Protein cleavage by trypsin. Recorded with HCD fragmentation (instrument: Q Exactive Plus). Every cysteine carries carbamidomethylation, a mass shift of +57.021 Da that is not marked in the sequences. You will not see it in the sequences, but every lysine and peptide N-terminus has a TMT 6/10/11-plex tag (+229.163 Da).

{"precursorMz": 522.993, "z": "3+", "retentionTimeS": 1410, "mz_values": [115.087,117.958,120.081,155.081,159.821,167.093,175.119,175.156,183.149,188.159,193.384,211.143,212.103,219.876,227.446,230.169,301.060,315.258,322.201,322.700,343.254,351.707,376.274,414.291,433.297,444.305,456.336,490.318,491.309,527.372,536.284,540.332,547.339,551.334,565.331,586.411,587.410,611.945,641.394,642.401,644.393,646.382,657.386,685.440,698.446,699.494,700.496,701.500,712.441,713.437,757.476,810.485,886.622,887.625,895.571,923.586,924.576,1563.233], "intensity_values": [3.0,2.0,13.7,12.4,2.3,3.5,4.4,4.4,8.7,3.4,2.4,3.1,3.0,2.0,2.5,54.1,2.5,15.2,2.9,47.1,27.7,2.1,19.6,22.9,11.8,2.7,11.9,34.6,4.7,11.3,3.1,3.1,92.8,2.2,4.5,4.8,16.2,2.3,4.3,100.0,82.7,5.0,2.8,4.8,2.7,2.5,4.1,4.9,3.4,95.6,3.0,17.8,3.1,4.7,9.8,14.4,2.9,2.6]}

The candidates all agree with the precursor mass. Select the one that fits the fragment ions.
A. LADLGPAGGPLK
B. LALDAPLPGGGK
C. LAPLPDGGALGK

B, which is LALDAPLPGGGK. Matched b and y ions per candidate: 5 for A, 13 for B and 4 for C.

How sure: secure
Fragment annotation: 155.081 internal-PG; 183.149 internal-PL-CO; 211.143 internal-PL; 212.103 internal-PGG; 230.169 intact tag; 315.258 a1; 322.700 y5++; 343.254 b1; 376.274 y1; 414.291 b2; 433.297 y2; 490.318 y3; 527.372 b3; 547.339 y4; 642.401 b4; 644.393 y5; 685.440 a5; 713.437 b5; 757.476 y6; 810.485 b6